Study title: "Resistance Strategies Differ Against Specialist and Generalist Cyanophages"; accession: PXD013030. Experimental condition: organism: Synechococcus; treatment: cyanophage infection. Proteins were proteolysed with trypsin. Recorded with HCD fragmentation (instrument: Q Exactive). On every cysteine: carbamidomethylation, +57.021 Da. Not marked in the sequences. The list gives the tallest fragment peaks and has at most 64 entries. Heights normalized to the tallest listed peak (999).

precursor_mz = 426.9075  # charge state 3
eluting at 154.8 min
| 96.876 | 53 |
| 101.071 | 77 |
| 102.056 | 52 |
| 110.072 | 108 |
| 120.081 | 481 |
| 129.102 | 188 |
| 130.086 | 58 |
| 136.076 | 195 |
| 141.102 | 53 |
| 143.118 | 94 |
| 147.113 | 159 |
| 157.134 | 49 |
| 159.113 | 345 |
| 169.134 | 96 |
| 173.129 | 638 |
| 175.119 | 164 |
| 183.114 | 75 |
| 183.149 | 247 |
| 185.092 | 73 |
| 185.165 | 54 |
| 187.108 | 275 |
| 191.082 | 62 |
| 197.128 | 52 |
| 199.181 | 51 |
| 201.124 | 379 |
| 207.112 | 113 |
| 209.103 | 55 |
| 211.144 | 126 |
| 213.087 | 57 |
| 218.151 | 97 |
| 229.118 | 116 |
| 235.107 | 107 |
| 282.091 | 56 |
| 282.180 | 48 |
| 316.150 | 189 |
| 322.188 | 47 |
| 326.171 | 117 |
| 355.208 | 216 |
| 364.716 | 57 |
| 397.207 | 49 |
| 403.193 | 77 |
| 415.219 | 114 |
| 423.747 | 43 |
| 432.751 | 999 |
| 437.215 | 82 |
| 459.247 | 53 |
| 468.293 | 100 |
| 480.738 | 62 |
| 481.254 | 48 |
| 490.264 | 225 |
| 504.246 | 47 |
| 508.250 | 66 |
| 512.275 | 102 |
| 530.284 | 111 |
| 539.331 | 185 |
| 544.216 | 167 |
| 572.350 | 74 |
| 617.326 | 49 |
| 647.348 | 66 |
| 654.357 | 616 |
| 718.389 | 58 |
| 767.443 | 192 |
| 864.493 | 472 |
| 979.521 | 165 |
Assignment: VSLDPLDALHAK (confident, 99%)
Modified residues: none; Monoisotopic mass: 1277.6980 Da; Explained intensity: 65%; Neutral mass: 1277.701 Da; Stretches of unproven order: V1-S2
Labelled peaks: y1 = 147.113 | y2 = 218.151 | y3 = 355.208 | y4 = 468.293 | y5 = 539.331 | y6 = 654.357 | y7 = 767.443 | y8 = 864.493 | y8²⁺ = 432.751 | y9 = 979.521 | y9²⁺ = 490.264 | b2 = 187.108 | b4 = 415.219 | b5 = 512.275 | y1-H2O = 129.102 | y1-NH3 = 130.086 | y2-NH3 = 201.124 | y8-H2O²⁺ = 423.747 | b3-H2O = 282.180 | b4-H2O = 397.207 | a2 = 159.113 | internal PL-CO = 183.149 | internal DP-CO = 185.092 | internal HA = 209.103 | internal PL = 211.144 | internal DP = 213.087 | internal LD = 229.118 | internal SLD = 316.150 | internal ALH = 322.188 | internal LDP = 326.171 | internal DALH = 437.215 | internal PLDALH = 647.348 | immonium H = 110.072